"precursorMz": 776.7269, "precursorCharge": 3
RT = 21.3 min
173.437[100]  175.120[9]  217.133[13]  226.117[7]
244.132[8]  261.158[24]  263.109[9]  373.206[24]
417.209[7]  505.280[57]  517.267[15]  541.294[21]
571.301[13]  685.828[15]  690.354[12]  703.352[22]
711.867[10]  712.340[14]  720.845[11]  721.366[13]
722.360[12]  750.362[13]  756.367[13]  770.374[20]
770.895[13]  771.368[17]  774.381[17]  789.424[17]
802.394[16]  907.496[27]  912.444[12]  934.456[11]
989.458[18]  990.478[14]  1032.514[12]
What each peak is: 261.158: y2 +NK; 505.280: y4 +PF; 690.354: y6 +GQ; 789.424: y7 +V; 720.845: b13++; 770.374: b14++ +V; 912.444: b17++ +VGQ; 244.132: y2-NH3; 712.340: b13-NH3++
Match: LGYQHKW(kyn)AGHNSGVVGQPFNK
Posterior probability: 0.30
Not ruled out: -
Precursor neutral mass: 2327.159 Da

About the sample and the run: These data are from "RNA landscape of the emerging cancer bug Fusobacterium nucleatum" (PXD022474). Species sampled: Fusobacterium nucleatum subsp. nucleatum ATCC 23726. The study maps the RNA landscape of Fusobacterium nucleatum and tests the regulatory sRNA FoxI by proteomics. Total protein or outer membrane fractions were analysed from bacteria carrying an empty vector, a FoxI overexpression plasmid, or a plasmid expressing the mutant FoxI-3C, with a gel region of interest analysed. Protease for the digest: trypsin. Precursors were fragmented using HCD; instrument: Orbitrap Fusion.